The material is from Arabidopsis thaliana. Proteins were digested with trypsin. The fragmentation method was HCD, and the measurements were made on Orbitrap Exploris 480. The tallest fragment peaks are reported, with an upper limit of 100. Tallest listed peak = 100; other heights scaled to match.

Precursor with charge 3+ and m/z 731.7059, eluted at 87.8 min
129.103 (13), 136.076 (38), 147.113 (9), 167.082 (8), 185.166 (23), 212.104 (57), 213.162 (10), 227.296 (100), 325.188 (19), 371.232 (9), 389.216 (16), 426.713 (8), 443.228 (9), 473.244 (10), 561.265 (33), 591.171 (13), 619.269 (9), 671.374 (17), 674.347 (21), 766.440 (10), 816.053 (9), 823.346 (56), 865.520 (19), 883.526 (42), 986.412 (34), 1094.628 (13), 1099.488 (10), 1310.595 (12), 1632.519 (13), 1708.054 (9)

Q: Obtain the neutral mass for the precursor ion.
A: In daltons, 2192.096, from (m/z − 1.00728) × 3.

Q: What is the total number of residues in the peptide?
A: 21 amino acid residues.

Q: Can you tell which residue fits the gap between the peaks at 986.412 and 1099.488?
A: The two peaks differ by 113.076; this matches leucine or isoleucine (L/I), residue mass 113.084.

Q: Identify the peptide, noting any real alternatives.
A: {"VIDGKGTLVPNLYC[Methylthio]IGDANGK": "very strong, 99%"}

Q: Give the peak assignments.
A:
147.11 y1+
389.22 y4+
561.27 y6+
674.35 y7+
823.35 y8+
986.41 y9+
1099.49 y10+
1310.60 y12+
213.16 b2+
671.37 b7+
883.53 b9+
1094.63 b11+
129.10 y1-H2O+
766.44 b8-H2O+
865.52 b9-H2O+
185.17 a2+
212.10 int. PN
325.19 int. PNL
371.23 int. GTLV
136.08 imm. Y

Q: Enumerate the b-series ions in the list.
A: b2, b7, b9 and b11.